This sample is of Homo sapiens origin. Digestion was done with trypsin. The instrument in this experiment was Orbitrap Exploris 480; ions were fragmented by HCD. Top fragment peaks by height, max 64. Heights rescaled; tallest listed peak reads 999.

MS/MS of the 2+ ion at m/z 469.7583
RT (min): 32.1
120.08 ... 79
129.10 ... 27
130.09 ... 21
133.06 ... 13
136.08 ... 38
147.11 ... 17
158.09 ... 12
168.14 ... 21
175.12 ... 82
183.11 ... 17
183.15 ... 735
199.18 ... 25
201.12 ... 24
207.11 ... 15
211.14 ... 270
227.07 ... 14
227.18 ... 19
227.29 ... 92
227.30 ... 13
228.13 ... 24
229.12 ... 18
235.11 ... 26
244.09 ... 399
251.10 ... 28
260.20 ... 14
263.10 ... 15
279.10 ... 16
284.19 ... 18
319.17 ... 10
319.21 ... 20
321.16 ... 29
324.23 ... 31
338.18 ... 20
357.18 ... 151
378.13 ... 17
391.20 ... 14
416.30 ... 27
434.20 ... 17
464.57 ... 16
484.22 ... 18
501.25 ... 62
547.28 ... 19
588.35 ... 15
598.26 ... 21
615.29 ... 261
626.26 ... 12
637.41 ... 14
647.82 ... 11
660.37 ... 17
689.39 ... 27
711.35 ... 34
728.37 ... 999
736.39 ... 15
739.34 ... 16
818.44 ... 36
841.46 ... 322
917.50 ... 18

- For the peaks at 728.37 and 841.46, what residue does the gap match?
  That is a gap of 113.09, so it matches leucine or isoleucine (L/I) (residue mass 113.08).

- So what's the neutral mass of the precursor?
  Neutral mass = 2 × (m/z − 1.00728) = 937.502 Da.

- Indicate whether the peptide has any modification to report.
  Nope.

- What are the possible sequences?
  #1 PILNYYR - 99%

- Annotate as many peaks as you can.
  immonium Y 136.08; y1-NH3+ 158.09; y1+ 175.12; a2+ 183.15; internal IL-CO 199.18; b2+ 211.14; internal IL 227.18; internal LN 228.13; y2-NH3+ 321.16; b3+ 324.23; y2+ 338.18; internal LNY 391.20; y3-NH3+ 484.22; y3+ 501.25; y4-NH3+ 598.26; y4+ 615.29; y5-NH3+ 711.35; y5+ 728.37; y6+ 841.46

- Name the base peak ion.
  m/z 728.37 represents y5+, namely the last 5 residues (LNYYR), charge 1+.

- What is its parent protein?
  Integrin alpha-8 (ITGA8, P53708), residues 621 to 627.

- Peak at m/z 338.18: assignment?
  m/z 338.18 represents y2+, namely the last 2 residues (YR), charge 1+.